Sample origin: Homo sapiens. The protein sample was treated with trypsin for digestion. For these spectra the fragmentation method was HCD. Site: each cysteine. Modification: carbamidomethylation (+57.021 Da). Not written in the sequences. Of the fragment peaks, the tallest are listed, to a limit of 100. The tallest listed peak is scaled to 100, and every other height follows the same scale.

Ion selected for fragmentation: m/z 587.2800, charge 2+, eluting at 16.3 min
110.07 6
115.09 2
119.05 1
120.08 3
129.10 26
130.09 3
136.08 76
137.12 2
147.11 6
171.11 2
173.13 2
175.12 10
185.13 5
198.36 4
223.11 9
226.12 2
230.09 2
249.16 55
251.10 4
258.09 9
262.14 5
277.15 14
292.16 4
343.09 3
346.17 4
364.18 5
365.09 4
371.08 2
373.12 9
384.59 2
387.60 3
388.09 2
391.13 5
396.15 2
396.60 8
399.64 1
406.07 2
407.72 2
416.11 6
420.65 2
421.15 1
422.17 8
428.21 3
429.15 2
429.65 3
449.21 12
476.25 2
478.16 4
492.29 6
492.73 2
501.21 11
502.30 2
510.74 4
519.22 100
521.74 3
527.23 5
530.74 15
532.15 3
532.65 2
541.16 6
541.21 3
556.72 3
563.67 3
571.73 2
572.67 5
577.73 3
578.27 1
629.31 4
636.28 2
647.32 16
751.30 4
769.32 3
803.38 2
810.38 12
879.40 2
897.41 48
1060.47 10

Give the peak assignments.
y1 +K = 147.11 | y2 +D = 262.14 | y3 +C = 422.17 | y4 +P = 519.22 | y5 +K = 647.32 | y6 +Y = 810.38 | y7 +S = 897.41 | y7++ = 449.21 | y8 +Y = 1060.47 | y8++ = 530.74 | b2 +LY = 277.15 | b3 +S = 364.18 | y1-H2O = 129.10 | y1-NH3 = 130.09 | y4-H2O = 501.21 | y5-H2O = 629.31 | y7-H2O = 879.40 | y8-H2O++ = 521.74 | b3-H2O = 346.17 | a2 = 249.16 | precursor-H2O++ = 578.27 | int. YS-CO = 223.11 | int. PC-CO = 230.09 | int. YS = 251.10 | int. PC = 258.09 | int. YK = 292.16 | int. PCD = 373.12 | int. SYKP = 476.25 | Y immonium = 136.08

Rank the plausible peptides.
LYSYKPCDK
Chance of being right: 99%

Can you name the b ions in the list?
b2 and b3.

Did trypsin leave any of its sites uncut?
It has none.

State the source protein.
Bifunctional 3'-5' exonuclease/ATP-dependent helicase WRN (WRN, Q14191), residues 1109 to 1117.

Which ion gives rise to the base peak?
The ion y4 accounts for m/z 519.22: the last 4 residues (PCDK), charge 1+.